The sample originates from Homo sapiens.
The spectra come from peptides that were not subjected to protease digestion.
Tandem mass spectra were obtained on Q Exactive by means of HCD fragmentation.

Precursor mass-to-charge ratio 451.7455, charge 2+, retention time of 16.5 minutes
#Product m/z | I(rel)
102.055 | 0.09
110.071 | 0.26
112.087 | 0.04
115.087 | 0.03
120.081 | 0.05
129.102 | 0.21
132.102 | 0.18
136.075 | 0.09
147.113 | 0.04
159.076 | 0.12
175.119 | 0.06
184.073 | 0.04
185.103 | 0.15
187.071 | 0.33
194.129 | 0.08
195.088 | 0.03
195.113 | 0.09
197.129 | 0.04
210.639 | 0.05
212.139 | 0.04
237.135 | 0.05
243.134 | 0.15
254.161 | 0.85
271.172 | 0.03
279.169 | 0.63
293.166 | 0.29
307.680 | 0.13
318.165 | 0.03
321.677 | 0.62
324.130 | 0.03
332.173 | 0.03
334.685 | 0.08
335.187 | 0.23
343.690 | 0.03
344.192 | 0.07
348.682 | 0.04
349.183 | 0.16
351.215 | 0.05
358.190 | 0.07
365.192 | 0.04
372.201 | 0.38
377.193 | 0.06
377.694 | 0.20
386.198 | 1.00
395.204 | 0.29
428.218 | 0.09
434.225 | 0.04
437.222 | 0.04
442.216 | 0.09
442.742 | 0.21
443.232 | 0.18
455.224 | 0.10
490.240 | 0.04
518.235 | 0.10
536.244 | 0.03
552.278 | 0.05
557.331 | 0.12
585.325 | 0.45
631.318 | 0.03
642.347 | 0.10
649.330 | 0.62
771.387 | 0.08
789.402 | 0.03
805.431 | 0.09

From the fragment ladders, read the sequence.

Taking the precursor at m/z 451.7455 with its charge of 2+, we get a neutral mass of 901.476 Da.

y ions, from the C-terminus, starting at water plus a proton (19.018):
y1 132.102: +113.084 = L/I
y(n) 318.165: +186.063 = a mass that would fit W, or A + D, or E + G
y(n) 455.224: +137.059 = H
y(n) 552.278: +97.054 = P
y(n) 649.330: +97.052 = P
y(n) 805.431: +156.101 = R
What remains between the final y ion and the whole peptide (MH+)? 97.05 = P

b fragments, read from the N-terminus, starting with one proton (1.007):
b2 254.161: +253.154 = a mass that would fit P + R
b3 351.215: +97.054 = P
b5 585.325: +234.110 = a mass that would fit A + Y, or F + S, or H + P
b6 642.347: +57.022 = G
b7 771.387: +129.040 = E
Going from the last b ion to the whole peptide (MH+ minus water): 113.09 = L/I

The match is the peptide PRPPHGEL. Its calculated mass is 901.477 Da. The masses do not tell L from I, so that choice is not read from the ladders.

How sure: high, 99%
Matched peaks: y1+ 132.102, y3+ 318.165, y4+ 455.224, y5+ 552.278, y6+ 649.330, y7+ 805.431, b2+ 254.161, b3+ 351.215, b5+ 585.325, b5++ 293.166, b6+ 642.347, b6++ 321.677, b7+ 771.387, b7++ 386.198, y2-H2O+ 243.134, y6-H2O+ 631.318, b2-NH3+ 237.135, b7-H2O++ 377.193, a5+ 557.331, precursor-H2O++ 442.742, precursor-NH3++ 443.232, internal-GE-CO 159.076, internal-GE 187.071, internal-HG 195.088, internal-PP 195.113, internal-HGE 324.130, internal-PPH 332.173, internal-PPHGE 518.235, immonium E 102.055, immonium H 110.071, immonium R-NH3 112.087